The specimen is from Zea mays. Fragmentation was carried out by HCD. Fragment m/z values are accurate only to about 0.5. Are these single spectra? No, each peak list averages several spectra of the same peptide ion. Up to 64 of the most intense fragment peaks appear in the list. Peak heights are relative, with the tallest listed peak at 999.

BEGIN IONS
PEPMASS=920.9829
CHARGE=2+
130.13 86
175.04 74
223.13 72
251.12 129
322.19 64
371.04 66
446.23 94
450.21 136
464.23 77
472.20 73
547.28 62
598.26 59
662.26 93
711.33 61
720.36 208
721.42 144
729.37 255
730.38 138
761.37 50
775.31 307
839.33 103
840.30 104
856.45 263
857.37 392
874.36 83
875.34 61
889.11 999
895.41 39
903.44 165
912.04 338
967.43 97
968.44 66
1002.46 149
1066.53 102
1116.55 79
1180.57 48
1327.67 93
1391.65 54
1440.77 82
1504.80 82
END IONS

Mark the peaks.
mz,ion
446.23,y(4)
547.28,y(5)
775.31,y(8)
874.36,y(9)
1002.46,y(10)
1391.65,y(13)
1504.80,y(14)
450.21,b(4)
839.33,b(7)
967.43,b(8)
1066.53,b(9)
1180.57,b(10)
856.45,y(9)-H2O
857.37,y(16) 2+ or y(9)-NH3
912.04,parent-H2O 2+
968.44,b(8) isotope

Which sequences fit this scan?
1. KAHLM[+15.9949]EIQVNGGTIADK (confident, 99%)